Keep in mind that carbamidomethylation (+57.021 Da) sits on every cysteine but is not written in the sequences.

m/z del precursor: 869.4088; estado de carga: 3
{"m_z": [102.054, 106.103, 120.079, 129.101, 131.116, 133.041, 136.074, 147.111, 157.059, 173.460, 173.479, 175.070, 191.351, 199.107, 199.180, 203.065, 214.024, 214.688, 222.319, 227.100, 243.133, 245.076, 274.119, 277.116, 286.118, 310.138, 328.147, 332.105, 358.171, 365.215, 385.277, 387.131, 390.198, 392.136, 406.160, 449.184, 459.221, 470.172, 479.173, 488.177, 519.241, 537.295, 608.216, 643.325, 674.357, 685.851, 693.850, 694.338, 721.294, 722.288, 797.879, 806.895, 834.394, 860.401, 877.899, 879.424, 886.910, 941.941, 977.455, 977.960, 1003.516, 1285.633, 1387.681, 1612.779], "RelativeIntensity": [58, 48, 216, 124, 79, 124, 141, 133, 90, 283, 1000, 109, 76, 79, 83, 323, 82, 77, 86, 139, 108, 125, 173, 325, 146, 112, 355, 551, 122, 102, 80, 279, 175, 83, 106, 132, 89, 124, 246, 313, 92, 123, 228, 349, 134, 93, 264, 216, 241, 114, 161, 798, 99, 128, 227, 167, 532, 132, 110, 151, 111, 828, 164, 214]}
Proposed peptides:
- SDEFELICPETPGQTVEHTAFAK	confident
Modified residues: only the fixed ones; Chemical formula: C114H172N28O40S; Error: +1.5 ppm; Order taken from the database: S1-D2, P9-E10, P12-Q14, T15-E17, T19-A20, F21-A22
Peaks accounted for: 102.054 is Imm-E; 120.079 is Imm-F; 129.101 is y(1)-18; 133.041 is Imm-C(cam); 147.111 is y(1); 175.070 is a(2); 199.107 is int TP; 203.065 is b(2); 227.100 is int PE; 243.133 is int EL; 245.076 is int DE; 274.119 is int IC; 277.116 is int EF; 310.138 is int PET-18; 328.147 is int PET; 332.105 is b(3); 365.215 is y(3); 387.131 is int CPE; 390.198 is int FEL; 406.160 is int EFE; 479.173 is b(4); 488.177 is int CPET; 519.241 is int EFEL; 537.295 is y(5); 608.216 is b(5); 643.325 is y(12)^2+; 674.357 is y(6); 693.850 is y(13)^2+; 721.294 is b(6); 806.895 is y(15)^2+; 877.899 is y(16)-18^2+; 886.910 is y(16)^2+; 1003.516 is y(9); 1285.633 is y(12); 1612.779 is y(15)

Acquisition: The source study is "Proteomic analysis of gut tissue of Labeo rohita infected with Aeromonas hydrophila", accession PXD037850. The sample originates from Labeo rohita. Sample details: material: intestine tissue; treatment: vehicle (PBS injection); time: 48 hours post infection. Digestion enzyme: trypsin. Which instrument and fragmentation? Orbitrap Fusion and HCD.